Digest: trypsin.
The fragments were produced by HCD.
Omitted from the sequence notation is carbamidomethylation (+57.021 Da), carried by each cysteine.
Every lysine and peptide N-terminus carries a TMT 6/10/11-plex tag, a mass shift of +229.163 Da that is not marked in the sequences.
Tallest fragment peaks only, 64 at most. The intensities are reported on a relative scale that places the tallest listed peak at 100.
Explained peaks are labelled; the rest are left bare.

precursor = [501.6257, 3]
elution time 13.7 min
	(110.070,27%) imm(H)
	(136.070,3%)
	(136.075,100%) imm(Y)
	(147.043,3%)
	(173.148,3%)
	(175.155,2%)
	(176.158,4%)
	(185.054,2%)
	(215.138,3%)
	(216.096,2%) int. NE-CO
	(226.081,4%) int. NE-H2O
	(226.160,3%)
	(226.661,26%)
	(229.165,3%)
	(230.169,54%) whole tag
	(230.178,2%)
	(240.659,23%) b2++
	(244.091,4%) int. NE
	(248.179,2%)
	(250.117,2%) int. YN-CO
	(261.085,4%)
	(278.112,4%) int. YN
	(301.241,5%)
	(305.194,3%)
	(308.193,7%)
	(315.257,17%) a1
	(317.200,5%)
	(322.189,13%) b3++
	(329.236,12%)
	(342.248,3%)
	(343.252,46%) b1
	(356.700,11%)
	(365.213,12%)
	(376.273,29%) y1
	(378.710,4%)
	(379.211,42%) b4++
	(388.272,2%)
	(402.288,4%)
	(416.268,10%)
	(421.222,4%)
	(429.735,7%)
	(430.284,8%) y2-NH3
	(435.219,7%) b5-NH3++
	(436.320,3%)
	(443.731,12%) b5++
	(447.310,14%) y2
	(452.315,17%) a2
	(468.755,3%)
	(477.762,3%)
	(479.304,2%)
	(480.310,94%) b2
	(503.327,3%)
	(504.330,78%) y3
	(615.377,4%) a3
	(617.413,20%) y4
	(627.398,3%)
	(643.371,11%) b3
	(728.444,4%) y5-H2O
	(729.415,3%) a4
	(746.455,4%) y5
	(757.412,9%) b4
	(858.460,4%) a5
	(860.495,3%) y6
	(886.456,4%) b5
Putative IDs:
#1 LHYNELGAK (prob. 0.99)
Elemental formula: C63[13C]8H113N15[15N]2O18
Monoisotopic mass: 1501.8659 Da
Bond coverage: 8 of 8
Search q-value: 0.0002